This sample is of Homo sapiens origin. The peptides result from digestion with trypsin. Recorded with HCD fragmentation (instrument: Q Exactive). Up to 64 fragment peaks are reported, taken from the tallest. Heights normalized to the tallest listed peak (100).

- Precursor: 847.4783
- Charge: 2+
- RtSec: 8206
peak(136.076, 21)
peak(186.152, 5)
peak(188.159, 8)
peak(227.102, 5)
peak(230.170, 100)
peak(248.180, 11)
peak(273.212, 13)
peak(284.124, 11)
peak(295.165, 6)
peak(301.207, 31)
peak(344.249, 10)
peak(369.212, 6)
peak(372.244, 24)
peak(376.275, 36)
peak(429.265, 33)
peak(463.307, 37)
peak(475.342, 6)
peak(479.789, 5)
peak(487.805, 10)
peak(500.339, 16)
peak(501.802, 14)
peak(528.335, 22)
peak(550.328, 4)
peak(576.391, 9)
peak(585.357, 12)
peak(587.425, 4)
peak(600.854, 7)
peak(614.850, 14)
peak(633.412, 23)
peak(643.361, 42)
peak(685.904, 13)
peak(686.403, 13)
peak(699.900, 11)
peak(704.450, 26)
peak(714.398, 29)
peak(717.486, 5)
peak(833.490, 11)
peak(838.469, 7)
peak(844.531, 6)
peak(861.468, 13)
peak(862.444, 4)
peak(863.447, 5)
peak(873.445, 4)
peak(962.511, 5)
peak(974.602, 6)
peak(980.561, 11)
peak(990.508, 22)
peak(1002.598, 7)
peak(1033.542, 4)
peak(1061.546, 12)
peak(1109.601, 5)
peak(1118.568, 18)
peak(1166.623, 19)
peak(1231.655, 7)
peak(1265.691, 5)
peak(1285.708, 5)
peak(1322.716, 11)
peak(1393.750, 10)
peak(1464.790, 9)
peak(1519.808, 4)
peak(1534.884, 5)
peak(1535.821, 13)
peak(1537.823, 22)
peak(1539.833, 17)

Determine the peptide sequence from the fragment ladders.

The precursor m/z of 847.4783 at charge 2+ translates to a neutral mass of 1692.942 Da.

y series, reading in from the C-terminus, initial value water plus a proton (19.018):
y1 376.275: +357.257 = K(+229.16)
y2 463.307: +87.032 = S
y3 576.391: +113.084 = L/I
y4 633.412: +57.021 = G
y5 704.450: +71.038 = A
y6 833.490: +129.040 = E
y7 980.561: +147.071 = F
y8 1109.601: +129.040 = E
y9 1166.623: +57.022 = G
y10 1265.691: +99.068 = V
y11 1322.716: +57.025 = G
y12 1393.750: +71.034 = A
Subtracting the last y ion from MH+: 300.20 = A with the terminal +229.16

b ladder as read from the N-terminus, with a proton (1.007) as the base:
b1 301.207: +300.200 = A with the terminal +229.16
b2 372.244: +71.037 = A
b3 429.265: +57.021 = G
b4 528.335: +99.070 = V
b5 585.357: +57.022 = G
b6 714.398: +129.041 = E
b7 861.468: +147.070 = F
b8 990.508: +129.040 = E
b9 1061.546: +71.038 = A
b10 1118.568: +57.022 = G
b11 1231.655: +113.087 = L/I
From the last b ion up to MH+ less water: 444.28 = a gap that could be K(+229.16) + S

The spectrum is assigned to (tmt)-AAGVGEFEAGISK(tmt), calculated mass 1692.945 Da. Note that the steps do not separate L from I.

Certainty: 99%
Annotation: 230.170 -> whole tag | 463.307 -> y2 | 376.275 -> y1 | 429.265 -> b3 | 301.207 -> b1 | 714.398 -> b6 | 704.450 -> y5 | 372.244 -> b2 | 633.412 -> y4 | 528.335 -> b4 | 990.508 -> b8 | 1166.623 -> y9 | 1118.568 -> b10 | 500.339 -> a4 | 686.403 -> a6 | 273.212 -> a1 | 861.468 -> b7 | 585.357 -> b5 | 1061.546 -> b9 | 1322.716 -> y11 | 980.561 -> y7 | 833.490 -> y6 | 344.249 -> a2 | 1393.750 -> y12 | 576.391 -> y3 | 1231.655 -> b11 | 838.469 -> precursor-H2O^2+ | 1265.691 -> y10 | 1109.601 -> y8 | 962.511 -> a8